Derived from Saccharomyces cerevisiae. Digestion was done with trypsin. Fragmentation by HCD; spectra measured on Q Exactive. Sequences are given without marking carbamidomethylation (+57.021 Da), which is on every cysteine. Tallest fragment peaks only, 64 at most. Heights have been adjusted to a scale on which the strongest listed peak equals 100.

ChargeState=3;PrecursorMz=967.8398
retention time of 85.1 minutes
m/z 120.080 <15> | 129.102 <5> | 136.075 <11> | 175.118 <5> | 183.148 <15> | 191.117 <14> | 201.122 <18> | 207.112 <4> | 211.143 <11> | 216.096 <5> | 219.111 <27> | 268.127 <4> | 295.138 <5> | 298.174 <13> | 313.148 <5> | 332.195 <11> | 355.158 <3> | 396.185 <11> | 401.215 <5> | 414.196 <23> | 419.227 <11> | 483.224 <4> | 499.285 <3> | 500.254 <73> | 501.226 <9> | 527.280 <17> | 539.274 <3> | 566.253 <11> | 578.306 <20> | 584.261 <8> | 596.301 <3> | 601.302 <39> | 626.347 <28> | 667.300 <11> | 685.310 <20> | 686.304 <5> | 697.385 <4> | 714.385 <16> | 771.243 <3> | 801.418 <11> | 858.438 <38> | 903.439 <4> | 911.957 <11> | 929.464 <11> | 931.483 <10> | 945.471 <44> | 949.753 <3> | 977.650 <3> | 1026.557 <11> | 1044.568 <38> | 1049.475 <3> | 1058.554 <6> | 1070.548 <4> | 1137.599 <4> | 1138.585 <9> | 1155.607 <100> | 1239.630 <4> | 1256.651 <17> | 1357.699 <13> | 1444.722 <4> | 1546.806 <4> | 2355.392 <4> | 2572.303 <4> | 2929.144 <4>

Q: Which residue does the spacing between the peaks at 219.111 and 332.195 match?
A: They sit 113.084 apart, and that matches leucine or isoleucine (L/I) (residue mass 113.084).

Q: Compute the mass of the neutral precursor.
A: Taking the proton mass 1.00728 off the m/z and then multiplying by 3 gives 2900.498 Da.

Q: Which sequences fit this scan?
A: AFLSPSTQLVPTNTSTTPLSGSLTPNNR
Match confidence: 98%

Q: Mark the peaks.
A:
1155.607 y(11)
500.254 y(4)
945.471 y(9)
601.302 y(5)
1044.568 b(10)
858.438 y(8)
626.347 PSTQLV internal
219.111 b(2)
414.196 PSTQ internal
578.306 y(11) 2+
201.122 LS internal
527.280 PSTQL internal
1256.651 y(12)
714.385 y(6)
183.148 PL-CO internal
120.080 imm(F)
191.117 a(2)
1357.699 y(13)
298.174 LSP internal
801.418 y(7)
211.143 PL internal
419.227 b(4)
1026.557 b(10)-H2O
332.195 b(3)
929.464 y(18) 2+
501.226 PTNTS internal
1138.585 y(11)-NH3
1058.554 y(10)
216.096 TN internal
295.138 PTN-H2O internal
175.118 y(1)
313.148 PTN internal
401.215 y(7) 2+
1137.599 y(11)-H2O
483.224 y(4)-NH3
1444.722 y(14)
1239.630 y(12)-NH3

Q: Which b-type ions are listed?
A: b2, b3, b4 and b10.

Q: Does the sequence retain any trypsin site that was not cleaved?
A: None.